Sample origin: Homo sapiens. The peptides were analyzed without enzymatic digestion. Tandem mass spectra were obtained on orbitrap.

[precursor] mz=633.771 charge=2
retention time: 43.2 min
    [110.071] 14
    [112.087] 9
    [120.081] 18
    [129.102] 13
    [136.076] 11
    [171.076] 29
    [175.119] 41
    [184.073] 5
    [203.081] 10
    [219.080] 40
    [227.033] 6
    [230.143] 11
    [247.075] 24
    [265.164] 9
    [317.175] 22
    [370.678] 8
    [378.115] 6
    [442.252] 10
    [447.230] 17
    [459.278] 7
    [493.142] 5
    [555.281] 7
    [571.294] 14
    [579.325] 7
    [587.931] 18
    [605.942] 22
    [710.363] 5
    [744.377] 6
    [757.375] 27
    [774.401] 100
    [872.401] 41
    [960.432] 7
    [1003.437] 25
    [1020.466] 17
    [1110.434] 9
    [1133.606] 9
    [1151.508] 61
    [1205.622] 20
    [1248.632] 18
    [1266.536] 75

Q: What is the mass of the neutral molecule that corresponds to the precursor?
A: Using (m/z − 1.00728) × 2, the mass is 1265.527 Da.

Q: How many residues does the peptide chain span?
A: Length: 9 residues.

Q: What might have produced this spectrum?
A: DMMDWEQRR (confidence 99%)

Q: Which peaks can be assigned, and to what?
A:
- 175.119: y1
- 459.278: y3
- 774.401: y5
- 1020.466: y7
- 1151.508: y8
- 247.075: b2
- 378.115: b3
- 493.142: b4
- 442.252: y3-NH3
- 571.294: y4-NH3
- 757.375: y5-NH3
- 872.401: y6-NH3
- 1003.437: y7-NH3
- 219.080: a2
- 1266.536: p
- 112.087: imm R-NH3

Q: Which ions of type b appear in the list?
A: b2, b3 and b4.

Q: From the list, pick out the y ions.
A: y1, y3, y5, y7 and y8.